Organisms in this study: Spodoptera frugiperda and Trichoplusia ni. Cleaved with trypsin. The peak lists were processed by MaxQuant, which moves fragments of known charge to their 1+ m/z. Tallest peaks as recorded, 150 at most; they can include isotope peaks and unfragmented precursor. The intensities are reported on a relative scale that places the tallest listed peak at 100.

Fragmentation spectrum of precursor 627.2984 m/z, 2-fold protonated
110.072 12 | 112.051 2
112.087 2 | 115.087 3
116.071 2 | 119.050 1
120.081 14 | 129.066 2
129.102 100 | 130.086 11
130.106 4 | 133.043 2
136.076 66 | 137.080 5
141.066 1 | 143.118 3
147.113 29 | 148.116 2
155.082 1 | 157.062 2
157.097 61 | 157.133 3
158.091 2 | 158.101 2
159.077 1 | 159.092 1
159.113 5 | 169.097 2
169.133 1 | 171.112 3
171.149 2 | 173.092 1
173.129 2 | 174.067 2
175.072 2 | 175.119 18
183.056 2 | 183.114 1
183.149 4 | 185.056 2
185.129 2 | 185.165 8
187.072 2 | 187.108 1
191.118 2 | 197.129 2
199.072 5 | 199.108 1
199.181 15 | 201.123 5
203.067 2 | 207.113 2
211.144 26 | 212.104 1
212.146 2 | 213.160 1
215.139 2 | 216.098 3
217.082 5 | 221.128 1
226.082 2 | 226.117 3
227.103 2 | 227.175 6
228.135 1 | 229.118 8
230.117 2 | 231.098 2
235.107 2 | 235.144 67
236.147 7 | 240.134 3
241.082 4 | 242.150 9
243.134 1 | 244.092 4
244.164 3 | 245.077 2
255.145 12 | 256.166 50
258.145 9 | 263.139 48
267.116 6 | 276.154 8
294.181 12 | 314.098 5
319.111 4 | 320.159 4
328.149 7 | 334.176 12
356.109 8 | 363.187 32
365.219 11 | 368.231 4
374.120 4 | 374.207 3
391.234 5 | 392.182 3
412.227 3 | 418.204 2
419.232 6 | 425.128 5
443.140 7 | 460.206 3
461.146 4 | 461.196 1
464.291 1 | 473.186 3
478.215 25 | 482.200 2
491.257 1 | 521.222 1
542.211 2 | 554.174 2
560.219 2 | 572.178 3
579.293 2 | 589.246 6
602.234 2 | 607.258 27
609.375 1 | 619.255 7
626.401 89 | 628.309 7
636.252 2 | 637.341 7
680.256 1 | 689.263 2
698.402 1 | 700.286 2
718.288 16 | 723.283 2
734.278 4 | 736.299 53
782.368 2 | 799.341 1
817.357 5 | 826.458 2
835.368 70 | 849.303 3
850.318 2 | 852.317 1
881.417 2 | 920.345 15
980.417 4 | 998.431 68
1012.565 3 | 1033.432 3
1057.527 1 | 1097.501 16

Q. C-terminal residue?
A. The residue is lysine (K).

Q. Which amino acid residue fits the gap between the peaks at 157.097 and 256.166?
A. The step is 99.069; valine (V) has residue mass 99.068 and matches it.

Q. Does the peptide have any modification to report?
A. No modification to report.

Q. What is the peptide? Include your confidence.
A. GVVYVEEDSEK
Est. probability: 99%

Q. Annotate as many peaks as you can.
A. 129.102 = a2, 835.368 = y7, 998.431 = y8, 235.144 = VY-CO internal, 136.076 = immonium Y, 157.097 = b2, 736.299 = y6, 256.166 = b3, 263.139 = VY internal, 363.187 = y3, 147.113 = y1, 607.258 = y5, 478.215 = y4, 718.288 = y6-H2O, 1097.501 = y9, 130.086 = y1-NH3, 258.145 = y2-H2O, 229.118 = VE internal, 356.109 = EED-H2O internal, 276.154 = y2, 236.147 = VY-CO internal isotope, 419.232 = b4, 589.246 = y5-H2O, 199.072 = SE-H2O internal, 201.123 = VE-CO internal, 391.234 = a4, 217.082 = SE internal, 137.080 = immonium Y isotope, 817.357 = y7-H2O, 130.106 = a2 isotope, 374.120 = EED internal, 980.417 = y8-H2O, 392.182 = YVE internal, 473.186 = VEED internal, 460.206 = y4-H2O, 158.101 = b2 isotope, 185.056 = DS-H2O internal, 245.077 = ED internal, 175.072 = DS-CO internal, 203.067 = DS internal, 148.116 = y1 isotope, 521.222 = YVEE internal

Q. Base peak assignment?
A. At m/z 129.102 the ion is a2, which denotes the first 2 residues (GV), charge 1+, minus CO.

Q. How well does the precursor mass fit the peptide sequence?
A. The calculated m/z equals 627.2984; accordingly, the error equals -0.1 ppm.

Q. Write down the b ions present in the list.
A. b2, b3 and b4.